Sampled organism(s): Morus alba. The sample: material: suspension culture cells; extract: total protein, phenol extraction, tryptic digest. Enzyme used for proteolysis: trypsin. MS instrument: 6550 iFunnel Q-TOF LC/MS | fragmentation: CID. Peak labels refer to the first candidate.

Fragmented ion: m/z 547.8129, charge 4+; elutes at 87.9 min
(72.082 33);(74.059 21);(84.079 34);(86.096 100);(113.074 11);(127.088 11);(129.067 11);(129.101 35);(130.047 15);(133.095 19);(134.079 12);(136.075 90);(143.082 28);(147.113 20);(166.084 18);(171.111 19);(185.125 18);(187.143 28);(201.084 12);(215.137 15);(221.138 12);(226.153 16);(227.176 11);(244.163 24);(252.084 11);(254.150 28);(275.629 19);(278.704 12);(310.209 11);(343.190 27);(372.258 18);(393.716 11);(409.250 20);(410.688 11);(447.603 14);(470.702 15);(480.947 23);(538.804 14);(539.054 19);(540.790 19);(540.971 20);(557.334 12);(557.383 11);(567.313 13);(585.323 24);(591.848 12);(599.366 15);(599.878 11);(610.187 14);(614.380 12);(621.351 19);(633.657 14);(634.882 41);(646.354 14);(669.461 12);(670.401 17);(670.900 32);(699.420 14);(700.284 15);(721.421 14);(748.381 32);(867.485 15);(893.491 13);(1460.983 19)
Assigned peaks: 147.113 = y1, 74.059 = y1(2+), 244.163 = y2, 372.258 = y3, 669.461 = y6, 599.366 = y10(2+), 634.882 = y11(2+), 670.401 = y12(2+), 480.947 = y13(3+), 171.111 = b2, 585.323 = b6, 748.381 = b7, 129.101 = y1-H2O, 226.153 = y2-H2O, 893.491 = y16-H2O(2+), 254.150 = b3-H2O, 567.313 = b6-H2O, 143.082 = int(AA), 187.143 = int(TL-CO), 201.084 = int(AE), 215.137 = int(TL), 72.082 = immonium V, 84.079 = immonium K-NH3, 86.096 = immonium L/I, 136.075 = immonium Y
ID: IGTLAEYTAAEEK(carb)VLALKPK, very likely
Elemental formula: C99H166N24O31 | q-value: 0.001 | From protein: Quinone oxidoreductase-like protein (L484_020499, W9S8N9) | Location: 110-129 | Precursor neutral mass: 2187.222 Da